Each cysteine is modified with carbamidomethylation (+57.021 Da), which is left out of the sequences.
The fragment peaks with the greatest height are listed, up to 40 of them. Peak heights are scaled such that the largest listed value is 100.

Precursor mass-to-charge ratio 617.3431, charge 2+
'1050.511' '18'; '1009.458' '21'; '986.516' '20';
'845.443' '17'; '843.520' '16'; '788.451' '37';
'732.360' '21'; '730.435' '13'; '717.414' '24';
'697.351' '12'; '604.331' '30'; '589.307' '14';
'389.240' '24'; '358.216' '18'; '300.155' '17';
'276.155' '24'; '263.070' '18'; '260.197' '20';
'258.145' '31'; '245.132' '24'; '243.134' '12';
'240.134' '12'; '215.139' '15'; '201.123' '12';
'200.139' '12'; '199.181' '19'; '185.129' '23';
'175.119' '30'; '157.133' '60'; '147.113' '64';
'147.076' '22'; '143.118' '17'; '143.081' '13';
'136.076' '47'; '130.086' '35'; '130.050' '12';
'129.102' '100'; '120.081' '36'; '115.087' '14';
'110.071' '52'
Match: M(ox)DKLDIILEK (0.99)
Mods: oxidation on M1
Elemental formula: C54H96N12O18S
Theoretical neutral mass: 1232.6686 Da
Share of listed intensity explained: 35%
Bond coverage: 7 of 9
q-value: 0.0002
Protein: Uncharacterized protein (GQ588_05110, A0A857DHF5)
Position in protein: 1-10
Assignments:
'1050.511' '18' [none]; '1009.458' '21' [none]; '986.516' '20' [none];
'845.443' '17' [b7]; '843.520' '16' [y7]; '788.451' '37' [none];
'732.360' '21' [b6]; '730.435' '13' [y6]; '717.414' '24' [none];
'697.351' '12' [none]; '604.331' '30' [none]; '589.307' '14' [none];
'389.240' '24' [y3]; '358.216' '18' [none]; '300.155' '17' [none];
'276.155' '24' [y2]; '263.070' '18' [b2]; '260.197' '20' [none];
'258.145' '31' [y2-H2O]; '245.132' '24' [none]; '243.134' '12' [none];
'240.134' '12' [none]; '215.139' '15' [none]; '201.123' '12' [none];
'200.139' '12' [none]; '199.181' '19' [none]; '185.129' '23' [none];
'175.119' '30' [none]; '157.133' '60' [none]; '147.113' '64' [y1];
'147.076' '22' [none]; '143.118' '17' [none]; '143.081' '13' [none];
'136.076' '47' [none]; '130.086' '35' [y1-NH3]; '130.050' '12' [none];
'129.102' '100' [y1-H2O]; '120.081' '36' [none]; '115.087' '14' [none];
'110.071' '52' [none]

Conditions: Proteins were proteolysed with trypsin. Spectra from Orbitrap Exploris 480, fragmentation method HCD.